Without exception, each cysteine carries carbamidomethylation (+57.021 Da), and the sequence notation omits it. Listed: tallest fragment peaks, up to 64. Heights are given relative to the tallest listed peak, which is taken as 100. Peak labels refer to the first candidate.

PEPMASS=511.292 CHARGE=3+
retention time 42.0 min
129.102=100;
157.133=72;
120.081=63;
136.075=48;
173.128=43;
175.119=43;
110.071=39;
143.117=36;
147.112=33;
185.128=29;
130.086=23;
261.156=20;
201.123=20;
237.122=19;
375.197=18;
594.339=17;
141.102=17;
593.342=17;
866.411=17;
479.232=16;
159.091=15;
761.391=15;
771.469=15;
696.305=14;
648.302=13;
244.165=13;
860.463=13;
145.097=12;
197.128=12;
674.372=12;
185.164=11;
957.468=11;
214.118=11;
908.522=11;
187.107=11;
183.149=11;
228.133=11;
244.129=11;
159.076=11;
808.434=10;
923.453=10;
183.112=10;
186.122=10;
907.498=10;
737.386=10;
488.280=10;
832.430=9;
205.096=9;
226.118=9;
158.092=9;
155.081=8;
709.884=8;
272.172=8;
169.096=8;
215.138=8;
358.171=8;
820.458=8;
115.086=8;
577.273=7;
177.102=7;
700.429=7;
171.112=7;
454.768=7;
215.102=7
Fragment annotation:
- 110.07: imm(H)
- 129.10: y1-H2O
- 130.09: y1-NH3
- 147.11: y1
- 157.13: a2
- 185.13: b2
- 244.13: y2-NH3
- 261.16: y2
- 358.17: y3-NH3
- 375.20: y3
- 454.77: y8^2
- 488.28: y4
- 674.37: y13^2
- 700.43: y6
- 709.88: y14^2
- 761.39: b8
- 771.47: y7
- 832.43: b9
- 908.52: y8
Sequence: LADGGPLHALVINNK (prob. 0.99)
Formula: C68H114N20O20
Matched intensity: 39%
Bonds covered: 9 of 14
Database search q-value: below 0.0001
From protein: Uncharacterized protein (PHATRDRAFT_12762, B7G0P4)
Order not shown by the fragments: D3-L7, L10-V11

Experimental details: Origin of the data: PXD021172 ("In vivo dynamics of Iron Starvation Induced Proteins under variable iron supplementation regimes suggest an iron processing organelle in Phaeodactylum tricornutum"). Species: Phaeodactylum tricornutum. Sample details: material: cells. Enzyme: trypsin. Instrument used: Q Exactive Plus.